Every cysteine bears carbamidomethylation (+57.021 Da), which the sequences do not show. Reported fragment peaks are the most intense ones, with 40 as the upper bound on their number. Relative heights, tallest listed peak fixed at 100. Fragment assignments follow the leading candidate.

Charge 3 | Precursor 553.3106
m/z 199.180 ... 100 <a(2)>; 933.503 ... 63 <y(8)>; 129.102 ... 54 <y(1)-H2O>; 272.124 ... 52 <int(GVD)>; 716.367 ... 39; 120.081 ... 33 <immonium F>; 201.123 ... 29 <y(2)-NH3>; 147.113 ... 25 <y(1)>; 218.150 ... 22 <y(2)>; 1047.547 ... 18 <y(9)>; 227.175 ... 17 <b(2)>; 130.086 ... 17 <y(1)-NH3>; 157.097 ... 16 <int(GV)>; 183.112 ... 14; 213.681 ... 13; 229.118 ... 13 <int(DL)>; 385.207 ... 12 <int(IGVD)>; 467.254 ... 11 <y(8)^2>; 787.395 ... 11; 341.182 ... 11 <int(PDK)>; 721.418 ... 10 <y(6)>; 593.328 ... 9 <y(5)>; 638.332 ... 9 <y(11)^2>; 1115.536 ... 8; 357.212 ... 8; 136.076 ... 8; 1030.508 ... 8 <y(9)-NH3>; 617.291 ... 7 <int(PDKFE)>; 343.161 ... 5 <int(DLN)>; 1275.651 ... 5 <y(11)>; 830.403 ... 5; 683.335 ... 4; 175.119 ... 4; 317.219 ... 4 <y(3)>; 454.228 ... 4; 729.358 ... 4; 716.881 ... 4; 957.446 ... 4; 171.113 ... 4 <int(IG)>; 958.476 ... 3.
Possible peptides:
- IIGVDLNPDKFEVAK, 99%
Mods: none | Chemical formula: C76H124N18O23 | Intensity explained: 81% | Cleavages seen: 9 of 14 | Protein: S-(hydroxymethyl)glutathione dehydrogenase (DPMN_032745, A0A9D4M778) | Protein positions: 221-235 | Measured neutral mass: 1656.910 Da

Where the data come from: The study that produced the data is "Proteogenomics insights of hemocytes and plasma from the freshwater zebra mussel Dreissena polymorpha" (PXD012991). This one is from Dreissena polymorpha. Cleaved with trypsin. For these measurements the instrument was Q Exactive.